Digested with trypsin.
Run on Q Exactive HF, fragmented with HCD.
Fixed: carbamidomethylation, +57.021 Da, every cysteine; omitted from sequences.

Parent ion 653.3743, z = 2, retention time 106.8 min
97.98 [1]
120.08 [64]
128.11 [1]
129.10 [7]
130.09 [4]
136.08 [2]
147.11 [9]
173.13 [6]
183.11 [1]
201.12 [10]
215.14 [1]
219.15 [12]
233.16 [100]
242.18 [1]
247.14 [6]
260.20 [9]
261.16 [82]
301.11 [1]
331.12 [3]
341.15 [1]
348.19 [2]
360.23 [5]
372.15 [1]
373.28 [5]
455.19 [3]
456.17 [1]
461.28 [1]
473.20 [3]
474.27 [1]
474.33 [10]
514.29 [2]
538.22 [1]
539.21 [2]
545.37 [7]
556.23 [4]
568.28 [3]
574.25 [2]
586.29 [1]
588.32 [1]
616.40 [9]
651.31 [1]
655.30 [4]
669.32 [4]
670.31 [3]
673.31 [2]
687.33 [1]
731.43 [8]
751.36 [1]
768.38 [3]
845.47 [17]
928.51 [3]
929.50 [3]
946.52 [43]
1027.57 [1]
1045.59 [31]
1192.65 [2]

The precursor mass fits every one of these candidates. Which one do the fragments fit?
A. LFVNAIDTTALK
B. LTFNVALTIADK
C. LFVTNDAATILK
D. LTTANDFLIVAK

LFVTNDAATILK, listed as C. Looking at matched b and y ions, we get 8 for A, 4 for B, 14 for C and 3 for D.

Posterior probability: 99%
Interpreted peaks:
120.08 imm F
129.10 y1-18
130.09 y1-17
147.11 y1
173.13 internal VT-28
183.11 internal VT-18
201.12 internal VT
215.14 internal TI
219.15 internal FV-28
233.16 a2
242.18 y2-18
247.14 internal FV
260.20 y2
261.16 b2
301.11 internal NDA
331.12 internal TND
348.19 internal FVT
360.23 b3
372.15 internal NDAA
373.28 y3
461.28 b4
474.33 y4
514.29 y10-18(2+)
545.37 y5
588.32 y11-17(2+)
616.40 y6
673.31 b6-17
731.43 y7
845.47 y8
928.51 y9-18
929.50 y9-17
946.52 y9
1027.57 y10-18
1045.59 y10
1192.65 y11